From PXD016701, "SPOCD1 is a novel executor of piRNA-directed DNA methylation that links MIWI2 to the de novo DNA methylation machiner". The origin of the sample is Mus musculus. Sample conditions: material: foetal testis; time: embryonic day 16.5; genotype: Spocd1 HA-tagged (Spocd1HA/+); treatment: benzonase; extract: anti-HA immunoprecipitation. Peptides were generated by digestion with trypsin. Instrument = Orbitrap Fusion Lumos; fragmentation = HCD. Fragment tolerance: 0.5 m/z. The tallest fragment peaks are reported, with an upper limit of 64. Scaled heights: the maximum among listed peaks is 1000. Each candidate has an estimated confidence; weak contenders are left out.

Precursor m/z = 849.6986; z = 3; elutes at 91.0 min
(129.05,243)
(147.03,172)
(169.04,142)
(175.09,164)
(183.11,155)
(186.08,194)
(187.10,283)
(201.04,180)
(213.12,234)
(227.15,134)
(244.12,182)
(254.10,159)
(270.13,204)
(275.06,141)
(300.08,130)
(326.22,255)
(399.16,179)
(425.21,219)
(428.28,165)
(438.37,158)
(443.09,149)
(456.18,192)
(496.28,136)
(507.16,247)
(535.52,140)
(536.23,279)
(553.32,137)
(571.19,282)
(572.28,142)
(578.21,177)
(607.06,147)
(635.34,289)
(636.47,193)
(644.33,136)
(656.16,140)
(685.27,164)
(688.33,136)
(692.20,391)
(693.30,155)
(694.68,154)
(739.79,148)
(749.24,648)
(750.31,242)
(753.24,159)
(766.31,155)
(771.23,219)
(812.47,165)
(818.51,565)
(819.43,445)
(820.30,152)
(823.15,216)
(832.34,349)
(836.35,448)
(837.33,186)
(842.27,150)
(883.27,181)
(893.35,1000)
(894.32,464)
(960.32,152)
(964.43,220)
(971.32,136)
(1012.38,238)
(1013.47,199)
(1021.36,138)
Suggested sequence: DGPWDAEAEVAAGEGAGAGSGGGATAC[Carbamidomethyl]R
Confidence: 99%
Modifications: carbamidomethylation on C27; Mass error: +0.5 ppm; Share of listed intensity explained: 45%; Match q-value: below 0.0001; Source protein: Zinc finger CCCH-type antiviral protein 1-like (Zc3hav1l, Q8BFR1); Position in protein: 58-85; Protein's organism: Mus musculus; Precursor neutral mass: 2546.074 Da
Fragment assignments:
(129.05,243) ?
(147.03,172) ?
(169.04,142) ?
(175.09,164) y1
(183.11,155) ?
(186.08,194) ?
(187.10,283) ?
(201.04,180) ?
(213.12,234) ?
(227.15,134) ?
(244.12,182) ?
(254.10,159) y4(2+)
(270.13,204) b3
(275.06,141) ?
(300.08,130) ?
(326.22,255) ?
(399.16,179) ?
(425.21,219) ?
(428.28,165) ?
(438.37,158) ?
(443.09,149) ?
(456.18,192) b4
(496.28,136) ?
(507.16,247) y4
(535.52,140) ?
(536.23,279) ?
(553.32,137) ?
(571.19,282) b5
(572.28,142) b5 13C
(578.21,177) y5
(607.06,147) ?
(635.34,289) y6
(636.47,193) ?
(644.33,136) ?
(656.16,140) ?
(685.27,164) ?
(688.33,136) ?
(692.20,391) y7
(693.30,155) y7 13C
(694.68,154) ?
(739.79,148) y18(2+)
(749.24,648) y8
(750.31,242) y8 13C
(753.24,159) b7-H2O
(766.31,155) ?
(771.23,219) b7
(812.47,165) ?
(818.51,565) ?
(819.43,445) ?
(820.30,152) ?
(823.15,216) ?
(832.34,349) ?
(836.35,448) y9
(837.33,186) y9 13C
(842.27,150) b8
(883.27,181) ?
(893.35,1000) y10
(894.32,464) y10 13C
(960.32,152) ?
(964.43,220) y11
(971.32,136) b9
(1012.38,238) ?
(1013.47,199) ?
(1021.36,138) y12 or b24(2+)